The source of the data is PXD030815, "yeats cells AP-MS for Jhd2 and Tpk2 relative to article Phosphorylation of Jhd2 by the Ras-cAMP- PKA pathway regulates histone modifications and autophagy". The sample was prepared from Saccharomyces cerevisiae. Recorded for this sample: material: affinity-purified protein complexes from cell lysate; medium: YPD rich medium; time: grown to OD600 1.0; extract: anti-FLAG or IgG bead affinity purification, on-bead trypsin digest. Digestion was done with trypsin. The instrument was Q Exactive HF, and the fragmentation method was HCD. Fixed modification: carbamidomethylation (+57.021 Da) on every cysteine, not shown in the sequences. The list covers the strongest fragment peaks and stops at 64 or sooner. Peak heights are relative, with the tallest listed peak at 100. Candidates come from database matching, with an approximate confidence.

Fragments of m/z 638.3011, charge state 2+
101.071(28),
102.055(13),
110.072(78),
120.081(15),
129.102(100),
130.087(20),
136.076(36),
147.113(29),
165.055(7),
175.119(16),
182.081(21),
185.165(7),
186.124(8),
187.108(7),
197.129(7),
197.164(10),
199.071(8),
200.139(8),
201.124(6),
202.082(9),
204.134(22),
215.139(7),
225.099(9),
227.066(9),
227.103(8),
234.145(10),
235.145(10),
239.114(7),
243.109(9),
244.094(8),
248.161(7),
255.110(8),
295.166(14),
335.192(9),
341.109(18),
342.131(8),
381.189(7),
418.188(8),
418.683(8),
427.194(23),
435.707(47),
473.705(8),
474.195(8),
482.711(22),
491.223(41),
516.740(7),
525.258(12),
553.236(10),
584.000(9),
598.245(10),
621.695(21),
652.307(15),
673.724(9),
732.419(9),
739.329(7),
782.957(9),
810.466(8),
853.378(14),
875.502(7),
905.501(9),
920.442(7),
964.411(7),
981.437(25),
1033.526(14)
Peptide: KDHGDVSNQLY, 0.99
Modifications: none | Formula: C54H82N16O20 | Cleavages seen: 8 of 10 | From protein: V-type proton ATPase subunit B (VMA2, P16140) | Position in protein: 394-404 | Protein's organism: Saccharomyces cerevisiae | Observed mass: 1274.588 Da | Specificity: one end was not made by the enzyme | Residues whose order the peaks leave open: K1-D2, G4-D5
Ions assigned:
182.081  y1
295.166  y2
516.740  y9 2+
381.189  b3
553.236  b5
652.307  b6
739.329  b7
853.378  b8
427.194  b8 2+
981.437  b9
491.223  b9 2+
227.103  b2-NH3
418.188  b8-H2O 2+
418.683  b8-NH3 2+
964.411  b9-NH3
482.711  b9-NH3 2+
101.071  imm Q
110.072  imm H
136.076  imm Y